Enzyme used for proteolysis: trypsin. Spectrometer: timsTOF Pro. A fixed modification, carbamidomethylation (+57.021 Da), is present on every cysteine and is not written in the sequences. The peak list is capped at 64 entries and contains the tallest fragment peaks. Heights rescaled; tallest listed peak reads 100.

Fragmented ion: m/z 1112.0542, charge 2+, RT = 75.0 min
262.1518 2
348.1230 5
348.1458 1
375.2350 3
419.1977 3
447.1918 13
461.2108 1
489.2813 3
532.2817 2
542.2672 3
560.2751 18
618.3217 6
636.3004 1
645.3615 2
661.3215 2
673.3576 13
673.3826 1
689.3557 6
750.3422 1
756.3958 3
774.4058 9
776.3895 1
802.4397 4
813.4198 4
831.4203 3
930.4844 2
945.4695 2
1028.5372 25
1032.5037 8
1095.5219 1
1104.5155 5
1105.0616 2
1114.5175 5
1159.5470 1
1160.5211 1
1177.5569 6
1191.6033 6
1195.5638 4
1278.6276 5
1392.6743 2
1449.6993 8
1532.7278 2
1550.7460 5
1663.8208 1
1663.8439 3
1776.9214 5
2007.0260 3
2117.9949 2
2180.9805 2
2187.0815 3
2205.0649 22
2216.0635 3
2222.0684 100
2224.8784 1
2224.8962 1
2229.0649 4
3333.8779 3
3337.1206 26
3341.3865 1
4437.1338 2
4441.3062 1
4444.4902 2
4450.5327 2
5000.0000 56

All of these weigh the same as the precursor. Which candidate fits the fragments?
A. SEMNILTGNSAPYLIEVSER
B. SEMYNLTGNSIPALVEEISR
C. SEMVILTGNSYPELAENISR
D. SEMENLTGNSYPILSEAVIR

Pick C, SEMVILTGNSYPELAENISR. The counts of b and y ions that match are 3 for A, 4 for B, 24 for C and 2 for D.

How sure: almost certain
Identified fragments: 262.1518 y2 | 348.1230 b3 | 375.2350 y3 | 419.1977 a4 | 447.1918 b4 | 489.2813 y4 | 532.2817 a5 | 542.2672 b5-H2O | 560.2751 b5 | 618.3217 y5 | 645.3615 a6 | 673.3576 b6 | 689.3557 y6 | 756.3958 b7-H2O | 774.4058 b7 | 802.4397 y7 | 813.4198 b8-H2O | 831.4203 b8 | 945.4695 b9 | 1028.5372 y9 | 1032.5037 b10 | 1177.5569 b11-H2O | 1191.6033 y10 | 1195.5638 b11 | 1278.6276 y11 | 1392.6743 y12 | 1449.6993 y13 | 1532.7278 y14-H2O | 1550.7460 y14 | 1663.8208 y15 | 1776.9214 y16 | 2007.0260 y18